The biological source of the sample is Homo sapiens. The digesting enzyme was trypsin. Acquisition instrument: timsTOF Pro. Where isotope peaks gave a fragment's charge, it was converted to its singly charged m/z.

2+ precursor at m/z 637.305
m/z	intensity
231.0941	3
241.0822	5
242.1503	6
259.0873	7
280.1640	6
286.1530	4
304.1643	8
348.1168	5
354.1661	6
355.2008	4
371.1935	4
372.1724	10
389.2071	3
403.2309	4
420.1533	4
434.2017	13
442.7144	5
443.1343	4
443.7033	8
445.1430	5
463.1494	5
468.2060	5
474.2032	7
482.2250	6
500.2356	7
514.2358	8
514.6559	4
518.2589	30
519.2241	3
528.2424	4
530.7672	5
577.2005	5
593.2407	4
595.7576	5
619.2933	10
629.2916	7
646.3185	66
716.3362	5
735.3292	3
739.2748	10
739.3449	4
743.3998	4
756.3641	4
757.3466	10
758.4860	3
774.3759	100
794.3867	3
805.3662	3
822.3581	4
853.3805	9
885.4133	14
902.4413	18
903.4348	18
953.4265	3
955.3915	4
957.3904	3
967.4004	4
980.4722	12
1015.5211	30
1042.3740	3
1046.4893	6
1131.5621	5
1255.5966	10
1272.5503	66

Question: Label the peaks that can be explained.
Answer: y_2 (304.1643), y_3 (403.2309), y_4 (518.2589), y_5 (646.3185), y_6 (774.3759), y_7 (902.4413), y_8 (1015.5211), b_3 (372.1724), b_4 (500.2356), b_6 (756.3641), y_2-H2O (286.1530), y_5-NH3 (629.2916), y_6-NH3 (757.3466), y_7-NH3 (885.4133), y_7-H2O++ (442.7144), b_2-H2O (241.0822), b_3-H2O (354.1661), b_4-H2O (482.2250), b_7-H2O (853.3805), b_8-NH3 (953.4265), a_2 (231.0941), int LQ (242.1503), int ELQ (371.1935)

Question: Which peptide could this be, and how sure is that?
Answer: EELQQQDVER
Confidence: firm, 99%

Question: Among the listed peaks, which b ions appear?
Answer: b3, b4 and b6.

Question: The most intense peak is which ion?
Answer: m/z 774.3759 is labelled y_6, which refers to the last 6 residues (QQDVER), charge 1+.

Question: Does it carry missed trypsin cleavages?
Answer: Missed cleavages: none.